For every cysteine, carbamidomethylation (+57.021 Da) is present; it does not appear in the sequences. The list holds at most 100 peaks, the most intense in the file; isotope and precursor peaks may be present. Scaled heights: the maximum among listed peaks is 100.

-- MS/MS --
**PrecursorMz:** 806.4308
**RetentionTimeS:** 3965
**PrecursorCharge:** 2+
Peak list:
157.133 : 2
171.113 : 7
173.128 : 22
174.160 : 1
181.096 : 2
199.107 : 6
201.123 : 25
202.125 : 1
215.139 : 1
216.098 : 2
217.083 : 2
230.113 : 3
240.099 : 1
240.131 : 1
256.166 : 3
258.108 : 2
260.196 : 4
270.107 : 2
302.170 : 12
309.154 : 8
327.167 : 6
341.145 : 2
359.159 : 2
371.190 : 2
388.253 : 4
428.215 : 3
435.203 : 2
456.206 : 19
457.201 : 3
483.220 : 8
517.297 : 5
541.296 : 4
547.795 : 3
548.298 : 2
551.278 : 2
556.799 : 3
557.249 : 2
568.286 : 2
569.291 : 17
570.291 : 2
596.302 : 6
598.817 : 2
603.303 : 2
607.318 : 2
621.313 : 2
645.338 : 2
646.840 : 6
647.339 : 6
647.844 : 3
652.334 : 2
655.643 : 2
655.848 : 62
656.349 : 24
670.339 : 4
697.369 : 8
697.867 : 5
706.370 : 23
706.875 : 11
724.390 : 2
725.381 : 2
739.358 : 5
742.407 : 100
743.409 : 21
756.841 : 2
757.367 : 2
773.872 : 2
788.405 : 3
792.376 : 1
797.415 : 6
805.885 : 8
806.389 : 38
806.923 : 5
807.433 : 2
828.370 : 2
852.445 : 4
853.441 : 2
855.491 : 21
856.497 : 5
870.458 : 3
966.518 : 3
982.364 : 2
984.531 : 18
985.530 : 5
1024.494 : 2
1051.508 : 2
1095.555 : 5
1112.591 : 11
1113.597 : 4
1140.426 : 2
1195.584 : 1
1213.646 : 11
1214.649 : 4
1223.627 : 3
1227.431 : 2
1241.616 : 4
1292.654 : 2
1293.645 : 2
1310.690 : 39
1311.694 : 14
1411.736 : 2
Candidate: SLTPTQEIPQEQIK
Posterior probability: 99%
Elemental formula: C70H118N18O25; Calculated mass: 1610.8516 Da; Explained intensity: 82%; Bonds covered: 10 of 13; Measured neutral mass: 1610.847 Da; Order not fixed by the main ion series: S1-L2, P9-Q10, I13-K14
Peak labels:
  171.11 internal-TP-28
  173.13 a2
  181.10 internal-TP-18
  199.11 internal-TP
  201.12 b2
  202.13 b2+i
  215.14 internal-LT
  230.11 internal-TQ
  240.10 internal-QE-18
  258.11 internal-QE
  260.20 y2
  302.17 b3
  309.15 internal-PTQ-18
  327.17 internal-PTQ
  371.19 internal-QEI
  388.25 y3
  428.22 internal-TPTQ
  456.21 internal-PTQE
  483.22 internal-PQEQ
  517.30 y4
  547.80 y9-18^2
  548.30 y9-18^2+i
  556.80 y9^2
  569.29 internal-PTQEI
  570.29 internal-PTQEI+i
  596.30 internal-PQEQI
  607.32 y10^2
  646.84 y11-18^2
  647.34 y11-18^2+i
  647.84 y11-18^2+2i
  655.85 y11^2
  656.35 y11^2+i
  697.37 y12-18^2
  697.87 y12-18^2+i
  706.37 y12^2
  706.88 y12^2+i
  724.39 y6-18
  725.38 y6-17
  739.36 b7-18
  742.41 y6
  743.41 y6+i
  757.37 b7
  852.45 b8-18
  853.44 b8-18+i
  855.49 y7
  856.50 y7+i
  870.46 b8
  966.52 y8-18
  984.53 y8
  985.53 y8+i
  1095.56 b10
  1112.59 y9
  1113.60 y9+i
  1213.65 y10
  1214.65 y10+i
  1310.69 y11
  1311.69 y11+i
  1411.74 y12

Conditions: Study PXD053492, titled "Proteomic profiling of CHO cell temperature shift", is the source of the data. The sample was prepared from Cricetulus griseus. Recorded for this sample: strain: CHO-K1 (monoclonal antibody producing); material: cells; medium: SFM-II; treatment: temperature shift to 31 °C. Digestion was done with trypsin. Note that the data were acquired on Orbitrap Eclipse with HCD fragmentation.